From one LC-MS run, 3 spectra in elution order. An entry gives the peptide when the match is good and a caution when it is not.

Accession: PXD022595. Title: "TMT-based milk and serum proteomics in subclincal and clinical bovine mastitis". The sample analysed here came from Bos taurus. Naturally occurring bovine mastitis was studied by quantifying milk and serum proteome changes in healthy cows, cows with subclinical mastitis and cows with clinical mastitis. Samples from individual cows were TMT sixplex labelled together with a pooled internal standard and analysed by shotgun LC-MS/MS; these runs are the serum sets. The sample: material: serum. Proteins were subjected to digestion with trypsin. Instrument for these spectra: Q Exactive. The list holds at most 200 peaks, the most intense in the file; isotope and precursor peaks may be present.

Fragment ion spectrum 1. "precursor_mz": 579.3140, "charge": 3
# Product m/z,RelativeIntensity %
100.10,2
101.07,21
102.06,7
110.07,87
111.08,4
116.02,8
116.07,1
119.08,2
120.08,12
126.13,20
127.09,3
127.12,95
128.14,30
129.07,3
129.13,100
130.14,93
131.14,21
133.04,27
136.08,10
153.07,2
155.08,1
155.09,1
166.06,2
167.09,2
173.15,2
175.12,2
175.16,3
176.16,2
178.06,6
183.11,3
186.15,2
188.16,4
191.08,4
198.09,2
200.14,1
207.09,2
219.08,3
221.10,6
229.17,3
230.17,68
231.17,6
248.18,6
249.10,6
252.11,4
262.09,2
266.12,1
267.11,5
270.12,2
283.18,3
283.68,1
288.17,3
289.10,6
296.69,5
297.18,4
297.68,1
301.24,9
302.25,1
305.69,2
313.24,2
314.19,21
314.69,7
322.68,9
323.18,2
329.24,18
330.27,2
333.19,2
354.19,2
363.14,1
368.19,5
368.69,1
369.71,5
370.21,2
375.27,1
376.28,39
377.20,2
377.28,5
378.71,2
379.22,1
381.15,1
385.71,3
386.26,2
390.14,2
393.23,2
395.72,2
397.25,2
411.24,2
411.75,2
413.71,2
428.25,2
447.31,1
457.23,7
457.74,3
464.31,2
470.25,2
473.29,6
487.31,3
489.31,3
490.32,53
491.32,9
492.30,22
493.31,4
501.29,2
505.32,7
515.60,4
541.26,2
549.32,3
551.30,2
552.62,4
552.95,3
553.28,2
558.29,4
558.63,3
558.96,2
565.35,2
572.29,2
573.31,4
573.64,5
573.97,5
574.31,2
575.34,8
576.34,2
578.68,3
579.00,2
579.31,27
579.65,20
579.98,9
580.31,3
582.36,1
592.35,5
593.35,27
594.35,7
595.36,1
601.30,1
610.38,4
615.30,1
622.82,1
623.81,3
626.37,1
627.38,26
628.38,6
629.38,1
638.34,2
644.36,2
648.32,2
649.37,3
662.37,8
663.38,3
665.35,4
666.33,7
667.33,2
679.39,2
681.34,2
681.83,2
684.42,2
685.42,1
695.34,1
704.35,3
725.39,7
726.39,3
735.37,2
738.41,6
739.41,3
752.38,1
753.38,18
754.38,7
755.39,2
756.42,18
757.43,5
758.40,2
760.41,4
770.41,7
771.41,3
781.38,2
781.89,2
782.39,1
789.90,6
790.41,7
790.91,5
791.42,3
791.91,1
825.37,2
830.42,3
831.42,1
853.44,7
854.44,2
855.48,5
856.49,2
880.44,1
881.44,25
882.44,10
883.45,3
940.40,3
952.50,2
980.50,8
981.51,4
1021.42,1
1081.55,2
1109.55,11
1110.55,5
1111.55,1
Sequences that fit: {"[TMT6plex]-VYTC[Carbamidomethyl]QVEHNK[TMT6plex]": "99%"}
Residues the ladder does not order: none
Fragment matches:
  129.13 tag reporter
  127.12 tag reporter
  130.14 tag reporter
  110.07 imm(H)
  230.17 intact tag
  490.32 y2
  376.28 y1
  128.14 tag reporter
  133.04 imm(C(cam))
  593.35 b3
  579.31 prec^3
  627.38 y3
  881.44 b5
  492.30 b2
  314.19 y3^2
  131.14 tag reporter
  101.07 imm(Q)
  126.13 tag reporter
  579.65 prec^3 isotope
  329.24 b1
  756.42 y4
  753.38 b4
  1109.55 b7
  136.08 imm(Y)
  882.44 b5 isotope
  579.98 prec^3 2nd isotope
  491.32 y2 isotope
  301.24 a1
  575.34 b3-18
  980.50 b6
  102.06 imm(E)
  594.35 b3 isotope
  853.44 a5
  754.38 b4 isotope
  314.69 y3^2 isotope
  725.39 a4
  249.10 EH-18 internal
  231.17 intact tag isotope
  738.41 y4-18
  473.29 y2-17
  289.10 C[Carbamidomethyl]Q internal
  628.38 y3 isotope
  1110.55 b7 isotope
  267.11 EH internal
  377.28 y1 isotope
  573.64 prec-17^3
  757.43 y4 isotope
  855.48 y5
  369.71 y4-18^2
  573.97 prec-17^3 isotope
  111.08 imm(H) isotope
  252.11 HN internal
  493.31 b2 isotope
  981.51 b6 isotope
  573.31 prec-18^3
  623.81 b8^2
  580.31 prec^3 3rd isotope
  704.35 y9^2
  883.45 b5 2nd isotope
  726.39 a4 isotope
  428.25 y5^2
  378.71 y4^2
  565.35 a3
  854.44 a5 isotope
  370.21 y4-18^2 isotope
  576.34 b3-18 isotope
  735.37 b4-18
  856.49 y5 isotope
  464.31 a2
  755.39 b4 2nd isotope
  262.09 TC[Carbamidomethyl] internal
  572.29 y7^2
  574.31 prec-17^3 2nd isotope
  390.14 TC[Carbamidomethyl]Q internal
  1111.55 b7 2nd isotope
  595.36 b3 2nd isotope
  363.14 EHN-18 internal
  302.25 a1 isotope
  622.82 y8^2
  695.34 y9-18^2
  381.15 EHN internal
  615.30 b8-17^2
  379.22 y4^2 isotope
  629.38 y3 2nd isotope

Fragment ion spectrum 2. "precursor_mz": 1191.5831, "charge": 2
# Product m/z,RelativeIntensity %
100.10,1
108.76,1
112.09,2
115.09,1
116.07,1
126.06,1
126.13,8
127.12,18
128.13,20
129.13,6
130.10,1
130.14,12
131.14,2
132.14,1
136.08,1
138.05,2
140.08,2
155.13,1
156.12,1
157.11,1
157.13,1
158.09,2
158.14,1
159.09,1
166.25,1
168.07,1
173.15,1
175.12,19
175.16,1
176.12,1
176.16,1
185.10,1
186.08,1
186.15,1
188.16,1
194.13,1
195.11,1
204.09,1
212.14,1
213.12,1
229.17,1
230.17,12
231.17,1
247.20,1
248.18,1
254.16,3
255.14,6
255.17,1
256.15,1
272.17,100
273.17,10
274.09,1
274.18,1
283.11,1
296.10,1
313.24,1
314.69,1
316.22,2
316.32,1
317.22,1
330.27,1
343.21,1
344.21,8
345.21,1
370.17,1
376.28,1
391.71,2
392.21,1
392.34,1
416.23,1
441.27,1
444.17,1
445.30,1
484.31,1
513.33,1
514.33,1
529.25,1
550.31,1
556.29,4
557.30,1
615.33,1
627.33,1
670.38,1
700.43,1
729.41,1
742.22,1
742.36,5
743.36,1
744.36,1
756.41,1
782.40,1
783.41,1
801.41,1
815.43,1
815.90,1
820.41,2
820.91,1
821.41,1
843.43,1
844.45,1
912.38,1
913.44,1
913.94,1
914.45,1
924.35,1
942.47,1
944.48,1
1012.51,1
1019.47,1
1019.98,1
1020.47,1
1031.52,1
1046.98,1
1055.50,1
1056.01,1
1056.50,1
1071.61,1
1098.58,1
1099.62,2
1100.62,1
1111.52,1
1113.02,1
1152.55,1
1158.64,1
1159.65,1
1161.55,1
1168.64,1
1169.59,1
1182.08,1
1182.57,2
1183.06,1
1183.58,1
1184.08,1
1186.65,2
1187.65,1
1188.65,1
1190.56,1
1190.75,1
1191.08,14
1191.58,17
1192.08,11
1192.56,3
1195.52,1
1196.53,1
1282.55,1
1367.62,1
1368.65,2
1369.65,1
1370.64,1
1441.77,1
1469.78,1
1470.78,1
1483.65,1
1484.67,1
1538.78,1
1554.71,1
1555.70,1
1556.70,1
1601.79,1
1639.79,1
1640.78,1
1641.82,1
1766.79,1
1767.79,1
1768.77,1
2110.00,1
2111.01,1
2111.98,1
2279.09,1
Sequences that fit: {"[TMT6plex]-NPDADK[TMT6plex]SPWC[Carbamidomethyl]YTTDPR selected as M+1": "90%"}
Residues the ladder does not order: P8-W9, C10-D14
Fragment matches:
  272.17 y2
  128.13 tag reporter
  175.12 y1
  127.12 tag reporter
  1191.58 prec^2 isotope
  1191.08 prec^2
  230.17 intact tag
  130.14 tag reporter
  1192.08 prec^2 2nd isotope
  273.17 y2 isotope
  126.13 tag reporter
  344.21 b1
  129.13 tag reporter
  255.14 y2-17
  742.36 b5
  556.29 b3
  254.16 y2-18
  316.22 a1
  1186.65 b7
  158.09 y1-17
  820.41 y11^2
  131.14 tag reporter
  112.09 imm(R-17)
  1099.62 b6
  1182.57 prec-17^2
  913.44 y13^2
  1056.01 b14^2 isotope
  1055.50 b14^2
  2111.01 b14 isotope
  743.36 b5 isotope
  820.91 y11^2 isotope
  157.11 y1-18
  843.43 PDADK[TMT6plex]S internal
  1187.65 b7 isotope
  557.30 b3 isotope
  2110.00 b14
  1182.08 prec-18^2
  1195.52 y9
  1100.62 b6 isotope
  1168.64 b7-18
  1019.47 y15^2
  176.12 y1 isotope
  1019.98 y15^2 isotope
  274.18 y2 2nd isotope
  231.17 intact tag isotope
  256.15 y2-17 isotope
  345.21 b1 isotope
  627.33 b4
  441.27 b2
  445.30 K[TMT6plex]S internal
  1196.53 y9 isotope
  1020.47 y15^2 2nd isotope
  756.41 PDADK[TMT6plex] internal
  1282.55 y10
  370.17 y3-17
  1469.78 b9
  821.41 y11^2 2nd isotope
  1056.50 b14^2 2nd isotope
  744.36 b5 2nd isotope
  1046.98 b14-17^2
  1188.65 b7 2nd isotope
  444.17 PWC[Carbamidomethyl] internal
  1441.77 a9
  136.08 imm(Y)
  317.22 a1 isotope
  912.38 y7
  1470.78 b9 isotope
  132.14 tag reporter isotope
  159.09 imm(W)

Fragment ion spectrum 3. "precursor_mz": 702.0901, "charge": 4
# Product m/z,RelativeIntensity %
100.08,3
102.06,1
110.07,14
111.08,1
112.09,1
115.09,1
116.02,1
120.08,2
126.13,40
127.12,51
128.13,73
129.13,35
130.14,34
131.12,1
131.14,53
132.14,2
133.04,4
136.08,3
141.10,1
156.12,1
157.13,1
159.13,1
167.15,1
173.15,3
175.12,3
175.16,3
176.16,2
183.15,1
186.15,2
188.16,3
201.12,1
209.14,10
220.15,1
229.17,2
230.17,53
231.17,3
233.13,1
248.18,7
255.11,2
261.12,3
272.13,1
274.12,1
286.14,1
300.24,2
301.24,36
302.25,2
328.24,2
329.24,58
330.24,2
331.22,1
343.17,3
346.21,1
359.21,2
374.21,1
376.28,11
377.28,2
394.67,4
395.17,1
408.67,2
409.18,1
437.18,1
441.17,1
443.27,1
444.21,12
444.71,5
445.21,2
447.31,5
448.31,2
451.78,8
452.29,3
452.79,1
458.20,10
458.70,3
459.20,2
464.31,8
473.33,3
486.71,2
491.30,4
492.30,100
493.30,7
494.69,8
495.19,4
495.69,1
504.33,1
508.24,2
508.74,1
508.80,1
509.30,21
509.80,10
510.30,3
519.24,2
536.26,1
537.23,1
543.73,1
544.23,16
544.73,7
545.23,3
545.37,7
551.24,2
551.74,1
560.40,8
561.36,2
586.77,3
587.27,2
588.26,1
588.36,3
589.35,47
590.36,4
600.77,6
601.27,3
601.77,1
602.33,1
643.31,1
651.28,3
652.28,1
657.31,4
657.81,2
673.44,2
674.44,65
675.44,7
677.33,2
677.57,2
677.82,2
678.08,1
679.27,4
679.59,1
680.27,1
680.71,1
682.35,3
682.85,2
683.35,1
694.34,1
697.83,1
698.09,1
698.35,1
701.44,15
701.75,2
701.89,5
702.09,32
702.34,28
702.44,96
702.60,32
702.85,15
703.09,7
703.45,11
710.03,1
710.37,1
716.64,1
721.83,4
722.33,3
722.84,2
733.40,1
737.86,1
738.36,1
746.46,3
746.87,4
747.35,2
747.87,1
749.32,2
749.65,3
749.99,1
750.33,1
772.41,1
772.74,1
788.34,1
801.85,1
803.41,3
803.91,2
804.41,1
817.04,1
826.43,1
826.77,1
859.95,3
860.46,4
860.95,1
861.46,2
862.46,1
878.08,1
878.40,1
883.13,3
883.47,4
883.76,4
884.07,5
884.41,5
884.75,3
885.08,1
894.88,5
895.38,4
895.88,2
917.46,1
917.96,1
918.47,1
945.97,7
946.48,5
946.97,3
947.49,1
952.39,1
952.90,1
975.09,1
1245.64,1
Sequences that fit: {"[TMT6plex]-EC[Carbamidomethyl]C[Carbamidomethyl]HRDLLEC[Carbamidomethyl]ADDRADLAK[TMT6plex]": "75%"}
Fragment matches:
  128.13 tag reporter
  230.17 intact tag
  131.14 tag reporter
  127.12 tag reporter
  126.13 tag reporter
  129.13 tag reporter
  130.14 tag reporter
  702.09 prec^4
  702.60 prec^4 2nd isotope
  702.34 prec^4 isotope
  509.30 y7^2
  544.23 b6^2
  702.85 prec^4 3rd isotope
  110.07 imm(H)
  376.28 y1
  509.80 y7^2 isotope
  451.78 y6^2
  560.40 y3
  544.73 b6^2 isotope
  600.77 b7^2
  447.31 y2
  894.88 b12^2
  657.31 b8^2
  133.04 imm(C(cam))
  679.27 b3
  746.87 y11^2
  895.38 b12^2 isotope
  721.83 b9^2
  651.28 a3
  452.29 y6^2 isotope
  859.95 y13^2
  746.46 y5
  682.35 y10^2
  545.23 b6^2 2nd isotope
  803.41 y12^2
  749.65 b16^3 isotope
  601.27 b7^2 isotope
  510.30 y7^2 2nd isotope
  231.17 intact tag isotope
  722.33 b9^2 isotope
  749.32 b16^3
  448.31 y2 isotope
  895.88 b12^2 2nd isotope
  657.81 b8^2 isotope
  803.91 y12^2 isotope
  132.14 tag reporter isotope
  519.24 b2
  359.21 b1
  682.85 y10^2 isotope
  377.28 y1 isotope
  408.67 b4^2
  486.71 b5^2
  722.84 b9^2 2nd isotope
  917.46 y14^2
  601.77 b7^2 2nd isotope
  917.96 y14^2 isotope
  801.85 b10^2
  749.99 b16^3 2nd isotope
  952.39 b13^2
  112.09 imm(R-17)
  804.41 y12^2 2nd isotope
  680.27 b3 isotope
  102.06 imm(E)
  683.35 y10^2 2nd isotope
  697.83 prec-17^4
  738.36 y11-17^2
  652.28 a3 isotope
  452.79 y6^2 2nd isotope
  111.08 imm(H) isotope
  443.27 y6-17^2
  602.33 y9^2
  918.47 y14^2 2nd isotope
  331.22 a1
  737.86 y11-18^2
  750.33 b16^3 3rd isotope